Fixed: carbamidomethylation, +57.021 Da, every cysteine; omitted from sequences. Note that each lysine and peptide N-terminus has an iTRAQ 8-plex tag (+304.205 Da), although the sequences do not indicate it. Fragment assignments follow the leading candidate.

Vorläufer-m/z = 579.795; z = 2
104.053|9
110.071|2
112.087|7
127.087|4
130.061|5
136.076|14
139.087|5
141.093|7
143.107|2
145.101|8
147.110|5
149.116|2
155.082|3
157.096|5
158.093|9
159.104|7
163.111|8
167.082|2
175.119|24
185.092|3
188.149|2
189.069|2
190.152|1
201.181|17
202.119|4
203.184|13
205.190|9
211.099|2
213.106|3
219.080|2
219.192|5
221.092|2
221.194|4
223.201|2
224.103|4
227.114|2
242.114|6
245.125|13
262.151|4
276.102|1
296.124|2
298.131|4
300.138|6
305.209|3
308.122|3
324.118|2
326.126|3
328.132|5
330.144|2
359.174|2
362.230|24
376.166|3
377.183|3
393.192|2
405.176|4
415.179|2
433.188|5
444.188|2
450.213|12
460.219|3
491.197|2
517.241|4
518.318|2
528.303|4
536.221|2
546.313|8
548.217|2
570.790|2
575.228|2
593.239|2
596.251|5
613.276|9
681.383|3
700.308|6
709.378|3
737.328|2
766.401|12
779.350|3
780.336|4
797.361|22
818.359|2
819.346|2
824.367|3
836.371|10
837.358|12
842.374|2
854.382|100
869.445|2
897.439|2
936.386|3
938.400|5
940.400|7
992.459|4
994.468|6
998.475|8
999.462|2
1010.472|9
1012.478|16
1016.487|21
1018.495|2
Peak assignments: 175.12 = y1 +R; 262.15 = y2 +S; 393.19 = y3 +M; 450.21 = y4 +G; 613.28 = y5 +Y; 700.31 = y6 +S; 797.36 = y7 +P; 362.23 = b1 +G; 546.31 = b3 +PS; 709.38 = b4 +Y; 766.40 = b5 +G; 897.44 = b6 +M; 158.09 = y1-NH3; 245.13 = y2-NH3; 376.17 = y3-NH3; 433.19 = y4-NH3; 596.25 = y5-NH3; 779.35 = y7-H2O; 780.34 = y7-NH3; 528.30 = b3-H2O; 518.32 = a3; 681.38 = a4; 869.45 = a6; 570.79 = precursor-H2O++; 276.10 = int(GMS); 308.12 = int(SYG); 405.18 = int(PSYG); 536.22 = int(PSYGM); 104.05 = Imm-M; 112.09 = Imm-R-NH3; 136.08 = Imm-Y
First choice: GPSYGMSR, high
Chemical formula: C42[13C]7H79N14[15N]O15S; Explained intensity: 35%; Observed mass: 1157.575 Da

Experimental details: The specimen is from Capra hircus. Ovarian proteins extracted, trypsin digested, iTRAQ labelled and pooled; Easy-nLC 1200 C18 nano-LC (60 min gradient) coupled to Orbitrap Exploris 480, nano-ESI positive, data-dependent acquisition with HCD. Recorded for this sample: strain: Anhui white goat; material: ovary; itraq mix: prepubertal and pubertal ovaries. The sample was digested using trypsin.